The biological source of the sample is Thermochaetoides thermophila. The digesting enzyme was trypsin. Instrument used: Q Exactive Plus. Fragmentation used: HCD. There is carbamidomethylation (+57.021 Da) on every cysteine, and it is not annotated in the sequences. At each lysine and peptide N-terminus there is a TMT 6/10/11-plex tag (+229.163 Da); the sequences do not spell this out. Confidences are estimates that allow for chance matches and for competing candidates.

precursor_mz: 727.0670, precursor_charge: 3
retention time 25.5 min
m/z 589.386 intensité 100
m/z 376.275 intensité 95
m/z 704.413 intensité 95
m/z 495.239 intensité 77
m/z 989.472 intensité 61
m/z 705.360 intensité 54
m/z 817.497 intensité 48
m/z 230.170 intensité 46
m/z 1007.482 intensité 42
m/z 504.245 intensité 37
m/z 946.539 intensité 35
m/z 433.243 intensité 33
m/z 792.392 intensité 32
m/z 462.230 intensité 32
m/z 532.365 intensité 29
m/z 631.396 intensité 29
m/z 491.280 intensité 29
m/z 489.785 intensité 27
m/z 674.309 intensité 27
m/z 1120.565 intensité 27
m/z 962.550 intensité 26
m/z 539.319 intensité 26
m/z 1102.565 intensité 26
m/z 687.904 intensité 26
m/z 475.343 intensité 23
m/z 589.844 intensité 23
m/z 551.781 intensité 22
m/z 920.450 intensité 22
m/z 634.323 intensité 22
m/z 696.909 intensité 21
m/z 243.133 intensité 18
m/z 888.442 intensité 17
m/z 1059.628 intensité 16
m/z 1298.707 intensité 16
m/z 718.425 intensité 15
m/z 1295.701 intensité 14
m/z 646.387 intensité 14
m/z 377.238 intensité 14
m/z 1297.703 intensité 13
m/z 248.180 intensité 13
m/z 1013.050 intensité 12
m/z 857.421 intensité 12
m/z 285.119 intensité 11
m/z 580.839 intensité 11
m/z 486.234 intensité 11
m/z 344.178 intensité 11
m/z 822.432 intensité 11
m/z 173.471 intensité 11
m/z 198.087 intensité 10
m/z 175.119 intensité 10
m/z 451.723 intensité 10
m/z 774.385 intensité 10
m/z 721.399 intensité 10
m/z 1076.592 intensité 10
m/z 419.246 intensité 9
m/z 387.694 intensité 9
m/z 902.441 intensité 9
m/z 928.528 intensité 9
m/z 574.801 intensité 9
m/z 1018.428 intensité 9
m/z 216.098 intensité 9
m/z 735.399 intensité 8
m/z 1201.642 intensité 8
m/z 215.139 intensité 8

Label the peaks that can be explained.
376.275 (y1 +K) | 475.343 (y2 +V) | 532.365 (y3 +G) | 589.386 (y4 +G) | 704.413 (y5 +D) | 817.497 (y6 +L) | 946.539 (y7 +E) | 1059.628 (y8 +L) | 634.323 (b4) | 705.360 (b5 +A) | 792.392 (b6 +S) | 920.450 (b7 +Q) | 1007.482 (b8 +S) | 1120.565 (b9 +L) | 928.528 (y7-H2O) | 774.385 (b6-H2O) | 902.441 (b7-H2O) | 989.472 (b8-H2O) | 1102.565 (b9-H2O) | 198.087 (SQ-H2O internal) | 215.139 (LE-CO internal) | 216.098 (SQ internal) | 243.133 (LE internal) | 230.170 (intact tag)

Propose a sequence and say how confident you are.
SESTASQSLLELDGGVK
Probability correct: 99%
Apparently also in the isolation window: FNPFSPSAK/2 at m/z 726.92, with 491.280 (b2) | 631.396 (y4) | 718.425 (y5) | 735.399 (b4) | 822.432 (b5) | 962.550 (y7) | 1076.592 (y8)